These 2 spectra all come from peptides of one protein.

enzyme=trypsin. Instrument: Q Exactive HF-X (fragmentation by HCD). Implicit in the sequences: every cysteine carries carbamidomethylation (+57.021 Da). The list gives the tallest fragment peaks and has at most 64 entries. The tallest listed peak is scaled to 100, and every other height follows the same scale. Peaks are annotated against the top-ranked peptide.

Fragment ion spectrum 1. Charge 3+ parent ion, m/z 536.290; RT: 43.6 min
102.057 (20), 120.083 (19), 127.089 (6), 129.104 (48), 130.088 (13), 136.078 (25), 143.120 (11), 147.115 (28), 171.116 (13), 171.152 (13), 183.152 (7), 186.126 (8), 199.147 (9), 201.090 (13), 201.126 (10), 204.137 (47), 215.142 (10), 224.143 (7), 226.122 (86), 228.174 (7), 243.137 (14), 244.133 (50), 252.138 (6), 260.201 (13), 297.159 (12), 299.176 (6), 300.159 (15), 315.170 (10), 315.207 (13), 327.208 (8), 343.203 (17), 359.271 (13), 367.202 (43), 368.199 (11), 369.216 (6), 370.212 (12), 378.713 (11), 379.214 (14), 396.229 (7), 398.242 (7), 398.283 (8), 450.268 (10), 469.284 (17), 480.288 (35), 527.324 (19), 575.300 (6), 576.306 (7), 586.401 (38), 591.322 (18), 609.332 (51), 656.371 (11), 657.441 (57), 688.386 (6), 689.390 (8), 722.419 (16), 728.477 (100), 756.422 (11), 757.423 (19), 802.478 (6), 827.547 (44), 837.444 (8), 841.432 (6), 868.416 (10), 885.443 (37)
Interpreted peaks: 102.057 -> Imm-E, 129.104 -> y(1)-H2O, 130.088 -> y(1)-NH3, 136.078 -> Imm-Y, 147.115 -> y(1), 186.126 -> y(2)-H2O, 204.137 -> y(2), 228.174 -> b(2), 300.159 -> int GLE, 367.202 -> y(3), 398.283 -> b(4), 480.288 -> y(4), 527.324 -> b(5), 591.322 -> y(5)-H2O, 609.332 -> y(5), 656.371 -> b(6), 722.419 -> y(6), 837.444 -> y(7), 868.416 -> b(8)-NH3, 885.443 -> b(8)
Sequence: KVGLEENDLELYGK
Reliability: 99%
Likely also present: GSVVAAGAVVIK [z=2] - 244.133 -> b(3), 260.201 -> y(2), 343.203 -> b(4), 359.271 -> y(3), 586.401 -> y(6), 657.441 -> y(7), 728.477 -> y(8), 827.547 -> y(9)

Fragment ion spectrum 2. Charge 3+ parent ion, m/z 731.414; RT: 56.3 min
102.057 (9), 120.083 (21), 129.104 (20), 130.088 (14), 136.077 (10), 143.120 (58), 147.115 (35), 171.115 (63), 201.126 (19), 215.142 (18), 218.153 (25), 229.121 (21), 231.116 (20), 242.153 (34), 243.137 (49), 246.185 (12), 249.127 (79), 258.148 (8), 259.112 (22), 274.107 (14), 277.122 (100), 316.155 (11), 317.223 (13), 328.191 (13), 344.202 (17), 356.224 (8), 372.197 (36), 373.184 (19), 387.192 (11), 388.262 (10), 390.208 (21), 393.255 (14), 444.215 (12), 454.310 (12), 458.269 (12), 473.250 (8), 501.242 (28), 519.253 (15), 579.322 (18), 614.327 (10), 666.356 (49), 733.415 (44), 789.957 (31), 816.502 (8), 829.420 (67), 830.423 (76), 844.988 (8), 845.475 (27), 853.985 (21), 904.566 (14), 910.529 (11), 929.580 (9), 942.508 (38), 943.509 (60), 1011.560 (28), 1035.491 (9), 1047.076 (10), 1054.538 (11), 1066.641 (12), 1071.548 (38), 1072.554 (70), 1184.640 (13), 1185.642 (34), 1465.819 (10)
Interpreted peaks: 102.057 -> Imm-E, 129.104 -> y(1)-H2O, 130.088 -> y(1)-NH3, 143.120 -> a(2), 147.115 -> y(1), 171.115 -> b(2), 201.126 -> y(2)-NH3, 218.153 -> y(2), 242.153 -> int AVA, 258.148 -> b(3), 274.107 -> int ASD, 316.155 -> int SDI, 317.223 -> y(3), 387.192 -> int ASDI, 388.262 -> y(4), 444.215 -> int SDIQ, 614.327 -> b(6), 733.415 -> y(14)^2, 789.957 -> y(15)^2, 816.502 -> y(8), 844.988 -> y(16)-H2O^2, 845.475 -> y(16)-NH3^2, 853.985 -> y(16)^2, 910.529 -> y(17)^2, 929.580 -> y(9), 1011.560 -> y(19)^2, 1047.076 -> y(20)^2, 1066.641 -> y(10), 1465.819 -> y(14)
Sequence: VASDIQIAQEAHLDSILAVAK
Reliability: 99%

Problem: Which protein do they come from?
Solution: Formate--tetrahydrofolate ligase (fhs, A0A2X0RNJ5, Brochothrix thermosphacta).

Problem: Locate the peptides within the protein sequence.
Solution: VASDIQIAQEAHLDSILAVAK (2-22), KVGLEENDLELYGK (23-36).

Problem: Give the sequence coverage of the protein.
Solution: 35 of 558 amino acid residues (6%).